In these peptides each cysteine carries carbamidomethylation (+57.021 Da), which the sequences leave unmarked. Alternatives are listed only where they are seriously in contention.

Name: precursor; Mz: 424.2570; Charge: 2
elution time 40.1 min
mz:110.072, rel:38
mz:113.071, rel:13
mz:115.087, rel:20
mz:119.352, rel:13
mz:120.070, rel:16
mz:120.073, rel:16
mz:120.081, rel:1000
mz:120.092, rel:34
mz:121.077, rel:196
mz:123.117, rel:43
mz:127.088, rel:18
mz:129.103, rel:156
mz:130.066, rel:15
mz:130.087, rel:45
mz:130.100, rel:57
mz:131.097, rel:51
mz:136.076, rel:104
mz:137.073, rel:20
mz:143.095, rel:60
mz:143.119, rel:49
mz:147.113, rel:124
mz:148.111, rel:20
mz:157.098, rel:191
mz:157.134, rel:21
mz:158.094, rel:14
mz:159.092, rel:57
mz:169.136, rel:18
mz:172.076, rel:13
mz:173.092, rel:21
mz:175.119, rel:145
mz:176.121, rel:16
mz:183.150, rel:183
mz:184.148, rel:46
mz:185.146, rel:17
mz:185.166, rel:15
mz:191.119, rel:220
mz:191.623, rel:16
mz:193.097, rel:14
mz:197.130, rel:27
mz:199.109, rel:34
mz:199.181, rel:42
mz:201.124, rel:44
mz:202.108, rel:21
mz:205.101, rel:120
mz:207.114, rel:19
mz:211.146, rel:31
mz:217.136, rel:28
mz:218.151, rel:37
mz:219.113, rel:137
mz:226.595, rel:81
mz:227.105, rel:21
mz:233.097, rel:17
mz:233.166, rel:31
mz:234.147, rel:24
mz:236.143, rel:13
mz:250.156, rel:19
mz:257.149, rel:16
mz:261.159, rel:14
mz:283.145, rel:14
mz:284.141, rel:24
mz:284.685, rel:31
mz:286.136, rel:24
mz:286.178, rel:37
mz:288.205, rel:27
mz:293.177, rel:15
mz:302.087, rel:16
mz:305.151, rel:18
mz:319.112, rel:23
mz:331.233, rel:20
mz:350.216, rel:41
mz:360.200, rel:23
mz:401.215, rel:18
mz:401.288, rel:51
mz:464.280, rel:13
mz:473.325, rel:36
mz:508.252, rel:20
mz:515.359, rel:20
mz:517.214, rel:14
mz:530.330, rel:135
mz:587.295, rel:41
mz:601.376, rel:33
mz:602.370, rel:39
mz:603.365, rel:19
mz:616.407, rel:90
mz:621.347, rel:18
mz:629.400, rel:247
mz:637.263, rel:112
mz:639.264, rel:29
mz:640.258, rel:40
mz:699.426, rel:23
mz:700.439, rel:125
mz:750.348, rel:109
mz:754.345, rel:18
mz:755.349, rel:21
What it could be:
1) FAVEIIR [0.99]
PTMs: none; Monoisotopic mass: 846.4963 Da; Error: +3.7 ppm; Intensity explained: 39%; Cleavages seen: 6 of 6; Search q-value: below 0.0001
Peak assignments:
120.081  imm. F
158.094  y1-NH3
175.119  y1
176.121  y1+i
191.119  a2
219.113  b2
288.205  y2
401.288  y3
530.330  y4
629.400  y5
700.439  y6

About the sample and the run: The sample originates from Arabidopsis thaliana. Experimental condition: strain: Col-0; genotype: wild type; treatment: 15N metabolic labelling. Digestion of the proteins employed trypsin. Measured on Orbitrap Exploris 240 (HCD).